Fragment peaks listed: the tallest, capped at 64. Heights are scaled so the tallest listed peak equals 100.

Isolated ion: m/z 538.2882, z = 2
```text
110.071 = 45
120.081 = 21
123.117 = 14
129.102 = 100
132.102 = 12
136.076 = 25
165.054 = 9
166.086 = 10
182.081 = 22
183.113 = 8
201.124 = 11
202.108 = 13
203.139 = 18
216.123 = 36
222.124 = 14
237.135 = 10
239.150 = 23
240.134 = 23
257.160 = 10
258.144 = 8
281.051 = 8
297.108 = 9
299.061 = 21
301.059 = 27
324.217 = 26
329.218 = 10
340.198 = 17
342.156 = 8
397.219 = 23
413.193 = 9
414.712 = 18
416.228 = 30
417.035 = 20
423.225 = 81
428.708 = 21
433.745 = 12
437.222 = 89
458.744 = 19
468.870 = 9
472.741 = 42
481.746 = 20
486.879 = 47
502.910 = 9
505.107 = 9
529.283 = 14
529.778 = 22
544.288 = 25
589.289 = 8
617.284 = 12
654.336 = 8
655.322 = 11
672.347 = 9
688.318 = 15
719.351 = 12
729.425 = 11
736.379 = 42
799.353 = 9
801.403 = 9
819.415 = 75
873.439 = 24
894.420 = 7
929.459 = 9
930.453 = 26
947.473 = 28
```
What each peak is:
  437.22 b7++
  819.42 y7
  110.07 imm. H
  736.38 b6
  472.74 b8++
  947.47 y8
  930.45 y8-NH3
  544.29 y5
  873.44 b7
  240.13 b2-NH3
  397.22 y4
  239.15 b2-H2O
  529.78 prec-NH3++
  120.08 imm. F
  428.71 b7-NH3++
  203.14 y2
  340.20 y3
  529.28 prec-H2O++
  719.35 b6-NH3
  132.10 y1
  655.32 y6-NH3
  257.16 b2
  413.19 int FGHA
  672.35 y6
  342.16 int FGH
Peptide call: KQFQFGHAL
Probability correct: 0.99
Chemical formula: C51H74N14O12
Calculated monoisotopic mass: 1074.5611 Da
Precursor error: +0.7 ppm
Share of listed intensity explained: 47%
Cleavages seen: 8 of 8

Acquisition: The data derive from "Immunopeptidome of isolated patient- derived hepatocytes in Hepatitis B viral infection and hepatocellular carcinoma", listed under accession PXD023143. The sample was taken from Homo sapiens. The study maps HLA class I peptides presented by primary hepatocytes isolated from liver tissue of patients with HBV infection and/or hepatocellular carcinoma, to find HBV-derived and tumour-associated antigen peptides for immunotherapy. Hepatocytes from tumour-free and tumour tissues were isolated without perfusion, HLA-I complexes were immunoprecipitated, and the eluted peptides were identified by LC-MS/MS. Conditions of this sample: extract: HLA-I bound peptides (immunoprecipitation). Undigested sample; no protease applied. The instrument in this experiment was Orbitrap Fusion Lumos; ions were fragmented by HCD.